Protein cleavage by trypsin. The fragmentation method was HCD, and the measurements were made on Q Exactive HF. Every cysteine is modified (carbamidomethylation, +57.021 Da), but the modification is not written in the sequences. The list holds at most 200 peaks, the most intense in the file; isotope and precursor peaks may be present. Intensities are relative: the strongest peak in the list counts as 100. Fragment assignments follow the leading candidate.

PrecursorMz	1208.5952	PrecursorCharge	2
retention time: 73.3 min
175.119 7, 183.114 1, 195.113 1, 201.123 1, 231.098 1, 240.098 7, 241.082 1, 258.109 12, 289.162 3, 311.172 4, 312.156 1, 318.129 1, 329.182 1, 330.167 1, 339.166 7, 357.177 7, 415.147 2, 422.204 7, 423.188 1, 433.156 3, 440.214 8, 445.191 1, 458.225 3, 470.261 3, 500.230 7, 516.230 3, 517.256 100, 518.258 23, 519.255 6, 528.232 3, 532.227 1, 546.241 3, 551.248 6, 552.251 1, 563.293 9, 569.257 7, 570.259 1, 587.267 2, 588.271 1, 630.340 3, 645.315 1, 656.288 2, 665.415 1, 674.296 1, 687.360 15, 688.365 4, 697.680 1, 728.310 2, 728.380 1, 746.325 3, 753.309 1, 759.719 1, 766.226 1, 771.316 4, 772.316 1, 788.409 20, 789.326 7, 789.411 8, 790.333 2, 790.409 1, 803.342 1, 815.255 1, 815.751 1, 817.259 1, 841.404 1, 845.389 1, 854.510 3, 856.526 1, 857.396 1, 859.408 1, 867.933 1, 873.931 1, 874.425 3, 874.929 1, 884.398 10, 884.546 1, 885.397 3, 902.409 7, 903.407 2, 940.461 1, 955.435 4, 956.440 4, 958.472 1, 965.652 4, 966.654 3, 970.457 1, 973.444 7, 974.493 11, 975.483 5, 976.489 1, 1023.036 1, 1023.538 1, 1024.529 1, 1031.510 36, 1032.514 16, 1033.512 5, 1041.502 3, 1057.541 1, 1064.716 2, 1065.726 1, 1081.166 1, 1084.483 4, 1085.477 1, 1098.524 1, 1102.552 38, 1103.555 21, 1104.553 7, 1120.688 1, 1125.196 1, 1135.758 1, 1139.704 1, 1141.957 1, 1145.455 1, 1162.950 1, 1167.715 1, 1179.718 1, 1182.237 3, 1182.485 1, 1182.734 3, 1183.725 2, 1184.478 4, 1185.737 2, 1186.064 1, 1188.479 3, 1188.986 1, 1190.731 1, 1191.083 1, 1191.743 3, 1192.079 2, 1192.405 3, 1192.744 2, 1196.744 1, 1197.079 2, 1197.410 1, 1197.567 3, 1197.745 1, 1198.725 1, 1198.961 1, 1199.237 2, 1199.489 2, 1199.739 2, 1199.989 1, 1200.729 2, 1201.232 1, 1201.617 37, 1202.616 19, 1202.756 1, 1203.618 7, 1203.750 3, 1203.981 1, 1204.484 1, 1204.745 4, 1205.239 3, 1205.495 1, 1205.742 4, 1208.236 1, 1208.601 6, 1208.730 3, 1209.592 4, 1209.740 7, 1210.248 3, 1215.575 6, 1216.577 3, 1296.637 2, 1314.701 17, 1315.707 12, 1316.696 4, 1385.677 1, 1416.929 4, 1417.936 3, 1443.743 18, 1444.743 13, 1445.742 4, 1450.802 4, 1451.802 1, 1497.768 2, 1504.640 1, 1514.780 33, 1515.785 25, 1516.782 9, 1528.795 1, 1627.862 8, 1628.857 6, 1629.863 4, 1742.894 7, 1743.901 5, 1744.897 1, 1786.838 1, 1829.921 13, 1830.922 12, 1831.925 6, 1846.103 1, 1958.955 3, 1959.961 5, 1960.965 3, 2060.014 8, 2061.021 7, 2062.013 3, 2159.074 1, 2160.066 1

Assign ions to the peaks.
175.119 [y1], 289.162 [y2], 517.256 [y4], 630.340 [y5], 687.360 [y6], 788.409 [y7], 974.493 [y8], 1031.510 [y9], 1102.552 [y10], 1201.617 [y11], 1314.701 [y12], 1443.743 [y13], 1514.780 [y14], 1627.862 [y15], 1742.894 [y16], 1829.921 [y17], 1958.955 [y18], 2060.014 [y19], 2159.074 [y20], 258.109 [b2], 357.177 [b3], 458.225 [b4], 587.267 [b5], 674.296 [b6], 789.326 [b7], 902.409 [b8], 973.444 [b9], 1215.575 [b11], 1385.677 [b13], 1786.838 [b17], 500.230 [y4-NH3], 240.098 [b2-H2O], 241.082 [b2-NH3], 339.166 [b3-H2O], 440.214 [b4-H2O], 569.257 [b5-H2O], 656.288 [b6-H2O], 771.316 [b7-H2O], 884.398 [b8-H2O], 955.435 [b9-H2O], 1084.483 [b10-H2O], 1197.567 [b11-H2O], 1296.637 [b12-H2O], 329.182 [a3], 1208.601 [precursor++], 183.114 [VT-H2O internal], 201.123 [VT internal], 231.098 [TE internal], 312.156 [VTE-H2O internal], 318.129 [TES internal], 330.167 [VTE internal], 433.156 [TESD internal], 445.191 [ESDI internal], 518.258 [y4 isotope], 570.259 [b5-H2O isotope], 688.365 [y6 isotope], 772.316 [b7-H2O isotope], 789.411 [y7 isotope], 790.333 [b7 isotope], 790.409 [y7 2nd isotope], 885.397 [b8-H2O isotope], 903.407 [b8 isotope], 956.440 [b9-H2O isotope], 1032.514 [y9 isotope], 1033.512 [y9 2nd isotope], 1085.477 [b10-H2O isotope], 1103.555 [y10 isotope], 1104.553 [y10 2nd isotope], 1202.616 [y11 isotope], 1203.618 [y11 2nd isotope], 1216.577 [b11 isotope], 1315.707 [y12 isotope], 1444.743 [y13 isotope], 1445.742 [y13 2nd isotope], 1515.785 [y14 isotope], 1516.782 [y14 2nd isotope], 1628.857 [y15 isotope], 1629.863 [y15 2nd isotope], 1743.901 [y16 isotope], 1744.897 [y16 2nd isotope], 1830.922 [y17 isotope], 1831.925 [y17 2nd isotope], 1959.961 [y18 isotope], 1960.965 [y18 2nd isotope], 2061.021 [y19 isotope], 2062.013 [y19 2nd isotope], 2160.066 [y20 isotope]

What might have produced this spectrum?
  EQVTESDIAEIVAGWTGIPMNR | 99%

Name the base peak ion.
m/z 517.256 is labelled y4, which refers to the last 4 residues (PMNR), charge 1+.

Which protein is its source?
Chaperone protein ClpB 1 (clpB1, P74459), residues 544 to 565.

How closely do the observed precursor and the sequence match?
Since the calculated m/z is 1208.5943, the error works out to +0.8 ppm.